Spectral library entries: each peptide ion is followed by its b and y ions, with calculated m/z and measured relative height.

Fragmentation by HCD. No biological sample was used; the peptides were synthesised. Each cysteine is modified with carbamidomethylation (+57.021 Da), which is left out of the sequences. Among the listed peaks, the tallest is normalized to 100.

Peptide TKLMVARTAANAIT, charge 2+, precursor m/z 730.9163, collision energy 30
120.066/4 <y1> | 230.150/22 <b2>
233.150/11 <y2> | 343.234/8 <b3>
474.274/6 <b4> | 522.305/3 <b10^2+>
573.343/5 <b5> | 579.327/29 <b11^2+>
614.845/100 <b12^2+> | 644.380/2 <b6>
671.387/22 <b13^2+> | 817.453/3 <y8>
888.490/9 <y9> | 972.566/5 <b9>
987.558/7 <y10> | 1043.603/6 <b10>
1118.599/13 <y11> | 1157.646/5 <b11>
1228.683/24 <b12> | 1231.683/20 <y12>

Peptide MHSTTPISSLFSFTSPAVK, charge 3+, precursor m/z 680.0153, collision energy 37
147.113/13 <y1> | 246.181/20 <y2>
269.107/44 <b2> | 317.218/7 <y3>
328.147/32 <b6^2+> | 356.139/12 <b3>
384.689/7 <b7^2+> | 414.271/100 <y4>
428.205/3 <b8^2+> | 457.186/3 <b4>
501.303/31 <y5> | 558.234/61 <b5>
602.351/38 <y6> | 655.287/8 <b6>
749.419/36 <y7> | 768.371/16 <b7>
769.371/7 <b14^2+> | 836.451/67 <y8>
855.403/5 <b8> | 942.435/18 <b9>
983.520/48 <y9> | 1096.604/3 <y10>
1183.636/2 <y11> | 1270.668/3 <y12>

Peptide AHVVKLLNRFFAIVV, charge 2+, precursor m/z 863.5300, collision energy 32
209.103/100 <b2> | 217.155/11 <y2>
308.172/94 <b3> | 407.240/35 <b4>
663.396/13 <b11^2+> | 698.914/69 <b12^2+>
755.456/69 <b13^2+> | 804.990/22 <b14^2+>
965.557/13 <y8> | 1078.641/16 <y9>
1191.725/26 <y10> | 1319.820/34 <y11>
1418.888/29 <y12> | 1517.957/15 <y13>